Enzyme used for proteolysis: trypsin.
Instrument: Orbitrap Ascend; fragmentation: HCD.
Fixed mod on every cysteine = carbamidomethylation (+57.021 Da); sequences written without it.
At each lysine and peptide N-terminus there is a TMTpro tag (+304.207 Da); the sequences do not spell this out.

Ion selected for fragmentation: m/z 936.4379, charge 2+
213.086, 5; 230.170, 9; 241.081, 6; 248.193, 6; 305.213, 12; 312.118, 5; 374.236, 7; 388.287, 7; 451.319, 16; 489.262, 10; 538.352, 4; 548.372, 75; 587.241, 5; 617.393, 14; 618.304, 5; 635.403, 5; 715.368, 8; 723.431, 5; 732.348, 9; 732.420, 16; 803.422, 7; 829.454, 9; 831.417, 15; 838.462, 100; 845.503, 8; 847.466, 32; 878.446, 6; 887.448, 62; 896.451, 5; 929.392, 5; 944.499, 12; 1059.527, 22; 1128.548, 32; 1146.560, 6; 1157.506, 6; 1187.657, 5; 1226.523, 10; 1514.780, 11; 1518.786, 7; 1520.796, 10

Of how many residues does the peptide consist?
The peptide is 10 residues long.

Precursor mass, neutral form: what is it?
It comes to 1870.861 Da, via (m/z − 1.00728) × 2.

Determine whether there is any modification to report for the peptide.
Yes. Modification list: phosphorylation on S1 and phosphorylation on S8.

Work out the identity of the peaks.
451.319 = y1; 548.372 = y2; 715.368 = y3; 587.241 = b2; 929.392 = b5; 1157.506 = b7; 617.393 = y3-H3PO4; 732.420 = y4-H3PO4; 845.503 = y5-H3PO4; 1187.657 = y8-H3PO4; 489.262 = b2-H3PO4; 618.304 = b3-H3PO4; 732.348 = b4-H3PO4; 831.417 = b5-H3PO4; 944.499 = b6-H3PO4; 1059.527 = b7-H3PO4; 1226.523 = b8-H3PO4; 887.448 = parent-H3PO4²⁺; 305.213 = whole tag

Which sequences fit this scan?
S[Phospho]DENVLDS[Phospho]PK
Estimated probability: 0.99

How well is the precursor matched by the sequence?
The calculated m/z comes out at 936.4379, for an error of 0.0 ppm.

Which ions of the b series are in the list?
b2, b5 and b7.